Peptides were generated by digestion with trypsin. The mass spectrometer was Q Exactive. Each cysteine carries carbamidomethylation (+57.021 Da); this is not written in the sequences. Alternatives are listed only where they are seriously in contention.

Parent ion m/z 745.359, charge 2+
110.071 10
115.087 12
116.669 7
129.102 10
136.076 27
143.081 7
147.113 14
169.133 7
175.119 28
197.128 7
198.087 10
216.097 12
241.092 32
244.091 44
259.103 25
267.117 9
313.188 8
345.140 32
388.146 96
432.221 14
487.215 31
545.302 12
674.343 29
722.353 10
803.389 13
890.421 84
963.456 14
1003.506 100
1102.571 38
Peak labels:
1003.51 → y8
388.15 → b3
890.42 → y7
244.09 → internal NE
1102.57 → y9
241.09 → b2-H2O
487.22 → b4
674.34 → y5
175.12 → y1
259.10 → b2
432.22 → y3
803.39 → y6
545.30 → y4
216.10 → internal NE-CO
Rank 1: [Carbamyl]-TNEVLSEEIQER (90%)
Modifications: carbamylation on the N-terminus
Formula: C60H100N18O26
Residues whose order the peaks leave open: T1-N2, Q10-E11